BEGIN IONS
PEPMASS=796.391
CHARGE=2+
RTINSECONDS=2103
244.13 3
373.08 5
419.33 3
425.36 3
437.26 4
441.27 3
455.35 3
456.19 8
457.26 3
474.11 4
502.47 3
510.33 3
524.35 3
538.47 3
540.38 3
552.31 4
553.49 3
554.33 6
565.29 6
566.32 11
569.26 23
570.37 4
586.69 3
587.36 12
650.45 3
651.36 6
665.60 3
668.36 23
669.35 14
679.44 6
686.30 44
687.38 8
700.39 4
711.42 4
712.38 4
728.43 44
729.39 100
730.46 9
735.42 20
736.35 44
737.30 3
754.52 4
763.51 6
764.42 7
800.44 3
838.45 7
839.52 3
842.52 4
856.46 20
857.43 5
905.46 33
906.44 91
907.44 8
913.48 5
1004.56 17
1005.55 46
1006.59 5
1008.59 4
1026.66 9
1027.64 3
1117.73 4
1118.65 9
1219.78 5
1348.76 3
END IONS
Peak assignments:
y3+ +Q(deam)DR 419.33
y4+ +M(ox) 566.32
y5+ +I 679.44
y6+ +G 736.35
y8+ +IG 906.44
y9+ +V 1005.55
y10+ +L 1118.65
y11+ +T 1219.78
y12+ +E 1348.76
b2+ +DQ 244.13
b3+ +E 373.08
b4+ +T 474.11
b5+ +L 587.36
b6+ +V 686.30
b8+ +IG 856.46
b9+ +G 913.48
b10+ +I 1026.66
b4-H2O+ 456.19
b5-H2O+ 569.26
b6-H2O+ 668.36
b8-H2O+ 838.45
b10-H2O+ 1008.59
b6+ M+1 687.38
y6+ M+1 737.30
b8+ M+1 857.43
y8+ M+1 907.44
y9+ M+1 1006.59
b10+ M+1 1027.64
Leading candidate: DQETLVIGGIM(ox)Q(deam)DR
Probability: 90%
Alternatives: -
PTMs: oxidation on M11 and deamidation on Q12 | Cleavages seen: 9 of 13 | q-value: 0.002 | From protein: General secretion pathway protein D (gspD, Q1D9E0) | Location: 653-666 | Order taken from the database: D1-Q2, I7-G8, Q12-R14

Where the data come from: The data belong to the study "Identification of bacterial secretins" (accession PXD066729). Sample conditions: organism: Myxococcus xanthus; strain: DK1622; material: cell envelope. Enzyme: trypsin. The spectra come from LTQ Orbitrap Elite, and fragmentation was by CID. Fragments were measured at unit resolution, so match them within 0.5 m/z.